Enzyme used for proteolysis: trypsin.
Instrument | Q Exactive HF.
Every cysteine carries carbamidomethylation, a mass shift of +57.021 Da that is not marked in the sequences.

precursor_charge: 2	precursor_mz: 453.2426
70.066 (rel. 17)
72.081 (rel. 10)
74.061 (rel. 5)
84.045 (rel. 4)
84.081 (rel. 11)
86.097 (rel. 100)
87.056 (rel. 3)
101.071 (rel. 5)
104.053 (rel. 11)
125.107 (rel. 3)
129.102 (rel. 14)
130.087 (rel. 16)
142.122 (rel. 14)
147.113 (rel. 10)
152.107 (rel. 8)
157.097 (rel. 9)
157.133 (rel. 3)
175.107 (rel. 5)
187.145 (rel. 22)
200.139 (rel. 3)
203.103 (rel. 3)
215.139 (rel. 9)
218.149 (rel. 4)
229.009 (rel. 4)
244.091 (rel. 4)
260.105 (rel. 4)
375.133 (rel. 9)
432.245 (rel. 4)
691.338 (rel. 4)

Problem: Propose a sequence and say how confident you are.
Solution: LTMQDVAK, probability 99%

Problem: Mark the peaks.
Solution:
72.081,imm(V)
74.061,imm(T)
84.045,imm(Q-NH3)
84.081,imm(K-NH3)
86.097,imm(L/I)
101.071,imm(Q)
104.053,imm(M)
129.102,y1-H2O
130.087,y1-NH3
147.113,y1
187.145,a2
200.139,y2-H2O
215.139,b2
218.149,y2
244.091,internal QD
260.105,internal MQ
375.133,internal MQD
432.245,y4
691.338,y6

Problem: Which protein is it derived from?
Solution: Transcriptional regulatory protein PdtaR (NS220_00490, A0A147F1Q7, Microbacterium testaceum), residues 188 to 195 (not unique: other genes encoding it, 3).

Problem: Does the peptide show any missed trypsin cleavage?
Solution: Missed sites: 0.

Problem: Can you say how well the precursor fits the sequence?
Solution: Using the theoretical m/z of 453.2417, one obtains an error of +2.0 ppm.

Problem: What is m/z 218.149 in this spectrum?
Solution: The peak at m/z 218.149 is y2: the last 2 residues (AK), charge 1+.